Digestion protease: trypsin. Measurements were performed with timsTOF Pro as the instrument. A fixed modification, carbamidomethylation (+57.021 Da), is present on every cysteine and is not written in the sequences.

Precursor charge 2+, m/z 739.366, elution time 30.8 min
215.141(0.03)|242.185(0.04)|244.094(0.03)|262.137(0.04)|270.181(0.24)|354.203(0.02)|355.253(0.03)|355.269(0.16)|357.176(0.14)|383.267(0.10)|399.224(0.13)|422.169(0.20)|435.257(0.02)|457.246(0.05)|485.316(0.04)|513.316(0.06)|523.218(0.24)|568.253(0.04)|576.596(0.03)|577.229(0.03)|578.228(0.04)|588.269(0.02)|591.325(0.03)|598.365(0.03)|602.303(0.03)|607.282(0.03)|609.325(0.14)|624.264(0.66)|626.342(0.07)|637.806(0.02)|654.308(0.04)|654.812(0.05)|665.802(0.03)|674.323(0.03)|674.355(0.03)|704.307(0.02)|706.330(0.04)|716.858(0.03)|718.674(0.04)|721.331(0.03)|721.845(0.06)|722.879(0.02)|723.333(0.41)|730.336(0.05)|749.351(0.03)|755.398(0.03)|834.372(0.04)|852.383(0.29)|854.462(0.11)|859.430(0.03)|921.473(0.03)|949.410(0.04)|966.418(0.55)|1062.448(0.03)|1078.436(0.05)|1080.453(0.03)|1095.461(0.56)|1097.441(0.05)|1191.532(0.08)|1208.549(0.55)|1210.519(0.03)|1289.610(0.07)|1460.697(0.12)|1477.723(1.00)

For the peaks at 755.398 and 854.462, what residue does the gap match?
They sit 99.064 apart, and that matches valine (V) (residue mass 99.068).

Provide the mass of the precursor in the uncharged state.
1476.717 Da, where the mass equals 2 times (m/z − 1.00728).

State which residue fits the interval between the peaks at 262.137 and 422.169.
The separation is 160.032, consistent with cysteine (C) with carbamidomethylation at residue mass 160.031.

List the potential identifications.
LGVLENEVTTCDK (99%)

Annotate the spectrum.
mz,ion
242.19,a3+
244.09,int(EN)
262.14,y2+
270.18,b3+
355.27,a4+
357.18,int(LEN)
383.27,b4+
399.22,int(GVLE)
422.17,y3+
523.22,y4+
609.33,b6-NH3+
624.26,y5+
626.34,b6+
654.31,y11++
654.81,y11++ 13C
723.33,y6+
755.40,b7+
834.37,y7-H2O+
852.38,y7+
854.46,b8+
966.42,y8+
1078.44,y9-NH3+
1095.46,y9+
1191.53,y10-NH3+
1208.55,y10+
1289.61,y11-H2O+
1477.72,precursor+